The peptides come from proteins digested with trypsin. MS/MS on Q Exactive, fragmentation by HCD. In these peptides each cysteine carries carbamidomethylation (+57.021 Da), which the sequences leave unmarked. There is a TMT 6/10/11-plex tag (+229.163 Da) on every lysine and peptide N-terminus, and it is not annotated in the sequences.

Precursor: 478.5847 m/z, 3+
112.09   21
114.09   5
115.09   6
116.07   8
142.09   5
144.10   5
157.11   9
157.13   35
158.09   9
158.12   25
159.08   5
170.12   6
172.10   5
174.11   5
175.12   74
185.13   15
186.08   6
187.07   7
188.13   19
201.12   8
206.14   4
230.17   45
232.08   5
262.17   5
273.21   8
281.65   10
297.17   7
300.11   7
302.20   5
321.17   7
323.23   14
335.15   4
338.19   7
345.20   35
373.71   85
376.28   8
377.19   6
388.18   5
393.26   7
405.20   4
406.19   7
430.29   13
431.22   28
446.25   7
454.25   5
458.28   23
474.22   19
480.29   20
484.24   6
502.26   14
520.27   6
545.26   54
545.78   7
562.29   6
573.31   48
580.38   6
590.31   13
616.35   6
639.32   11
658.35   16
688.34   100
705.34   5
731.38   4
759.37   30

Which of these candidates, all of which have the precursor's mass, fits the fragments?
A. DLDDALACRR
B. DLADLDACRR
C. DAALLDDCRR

Choice A, DLDDALACRR. Totals of matched b and y ions: 11 for A, 5 for B and 2 for C.

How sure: very strong
Annotation:
ion	m/z
R-NH3 immonium	112.09
y1-H2O	157.11
internal-AL-CO	157.13
y1-NH3	158.09
internal-DA-CO	159.08
y1	175.12
internal-AL	185.13
internal-DA	187.07
cleaved tag	230.17
internal-AC	232.08
y4++	281.65
y5++	338.19
b1	345.20
y6++	373.71
internal-ACR	388.18
a2	430.29
y7++	431.22
b2	458.28
y3-NH3	474.22
y4-NH3	545.26
y4	562.29
b3	573.31
y5-NH3	658.35
b4	688.34
a5	731.38
b5	759.37